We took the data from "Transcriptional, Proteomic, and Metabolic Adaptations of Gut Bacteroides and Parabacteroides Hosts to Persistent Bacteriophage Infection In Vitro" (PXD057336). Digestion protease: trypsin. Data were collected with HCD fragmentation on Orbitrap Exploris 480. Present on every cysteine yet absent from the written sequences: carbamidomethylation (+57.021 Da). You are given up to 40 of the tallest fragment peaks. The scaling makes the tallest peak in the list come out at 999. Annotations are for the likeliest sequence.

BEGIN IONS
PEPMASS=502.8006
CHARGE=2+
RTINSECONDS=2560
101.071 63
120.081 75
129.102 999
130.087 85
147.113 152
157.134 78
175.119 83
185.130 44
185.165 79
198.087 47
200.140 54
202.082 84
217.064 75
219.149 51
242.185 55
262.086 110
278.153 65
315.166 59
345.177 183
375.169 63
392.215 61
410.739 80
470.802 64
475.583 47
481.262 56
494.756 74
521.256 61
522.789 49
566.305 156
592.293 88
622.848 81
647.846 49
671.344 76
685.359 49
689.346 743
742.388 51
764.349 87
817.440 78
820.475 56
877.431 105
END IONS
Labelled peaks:
y1 175.119
y7++ 410.739
a2 157.134
precursor-CH4SO++ 470.802
y7 820.475
b2 185.130
Rank 1: ALTM[Oxidation]LVGKR [good, 90%]
Chemical formula: C43H81N13O12S
Monoisotopic mass: 1003.5848 Da
Share of listed intensity explained: 9%
Cleavages seen: 2 of 8
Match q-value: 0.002
Observed mass: 1003.587 Da
Order not shown by the fragments: A1-L2, T3-K8
Probable second peptide in the scan: M[Oxidation]NLSNLKPAEGSTK, 3+, precursor 502.59. Ions: y1 147.113, b2 262.086, b3 375.169, y4 392.215, y5 521.256, y6 592.293, y7 689.346, y8 817.440